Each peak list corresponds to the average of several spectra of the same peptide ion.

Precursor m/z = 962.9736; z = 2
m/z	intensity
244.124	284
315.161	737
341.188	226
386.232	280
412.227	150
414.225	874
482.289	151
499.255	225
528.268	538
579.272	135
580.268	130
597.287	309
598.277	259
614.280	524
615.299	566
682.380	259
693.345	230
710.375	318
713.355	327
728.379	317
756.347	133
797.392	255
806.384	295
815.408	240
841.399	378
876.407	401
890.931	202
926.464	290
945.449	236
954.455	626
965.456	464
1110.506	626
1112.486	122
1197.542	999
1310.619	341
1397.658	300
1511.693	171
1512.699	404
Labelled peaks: 341.19 is y3, 412.23 is y4, 499.26 is y5, 614.28 is y6, 713.36 is y7, 876.41 is y8, 1110.51 is y10, 1197.54 is y11, 1310.62 is y12, 1397.66 is y13, 1511.69 is y14, 756.35 is y14 2+, 841.40 is y16 2+, 890.93 is y17 2+, 244.12 is b3, 315.16 is b4, 414.23 is b5, 528.27 is b6, 615.30 is b7, 728.38 is b8, 815.41 is b9, 597.29 is b7-H2O, 598.28 is b7-NH3, 710.38 is b8-H2O, 797.39 is b9-H2O, 945.45 is b10-NH3, 386.23 is a5, 954.46 is precursor-NH3 2+
Sequences that fit:
  SGVAVNSISFSYVDSAGHK (prob. 0.99)
Mods: none
Elemental formula: C84H129N23O29

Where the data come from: Taxon: Zea mays. Fragmentation was carried out by CID.